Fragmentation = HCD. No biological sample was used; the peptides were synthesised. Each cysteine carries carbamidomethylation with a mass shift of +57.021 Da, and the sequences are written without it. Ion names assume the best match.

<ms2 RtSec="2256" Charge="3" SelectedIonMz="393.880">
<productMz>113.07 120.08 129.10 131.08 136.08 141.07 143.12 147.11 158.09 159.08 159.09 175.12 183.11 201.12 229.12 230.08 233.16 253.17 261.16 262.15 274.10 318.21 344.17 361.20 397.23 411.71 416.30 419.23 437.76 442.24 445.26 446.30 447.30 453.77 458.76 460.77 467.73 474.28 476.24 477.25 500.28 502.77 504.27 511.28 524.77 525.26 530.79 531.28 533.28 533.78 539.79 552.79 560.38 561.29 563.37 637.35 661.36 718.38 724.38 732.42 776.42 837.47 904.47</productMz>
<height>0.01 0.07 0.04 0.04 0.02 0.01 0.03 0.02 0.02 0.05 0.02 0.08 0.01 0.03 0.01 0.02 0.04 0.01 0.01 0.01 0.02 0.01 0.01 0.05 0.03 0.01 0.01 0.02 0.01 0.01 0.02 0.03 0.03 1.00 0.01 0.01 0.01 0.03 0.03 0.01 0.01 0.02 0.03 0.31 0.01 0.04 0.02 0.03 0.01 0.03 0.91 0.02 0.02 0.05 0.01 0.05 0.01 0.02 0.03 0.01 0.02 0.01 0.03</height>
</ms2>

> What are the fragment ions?
175.12	y1+ +R
361.20	y2+ +W
474.28	y3+ +L
637.35	y4+ +Y
397.23	y5++ +R
453.77	y6++ +L
511.28	y7++ +D
539.79	y8++ +G
159.08	b2+ +TG
274.10	b3+ +D
158.09	y1-NH3+
344.17	y2-NH3+
776.42	y5-NH3+
445.26	y6-NH3++
502.77	y7-NH3++
530.79	y8-H2O++
531.28	y8-NH3++
141.07	b2-H2O+
131.08	a2+
442.24	internal GDLR
136.08	imm. Y
159.09	imm. W

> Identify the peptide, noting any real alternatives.
TGDLRYLWR
ID confidence: very high, 99%

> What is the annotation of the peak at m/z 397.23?
For m/z 397.23, the assignment is y5++: the last 5 residues (RYLWR), charge 2+.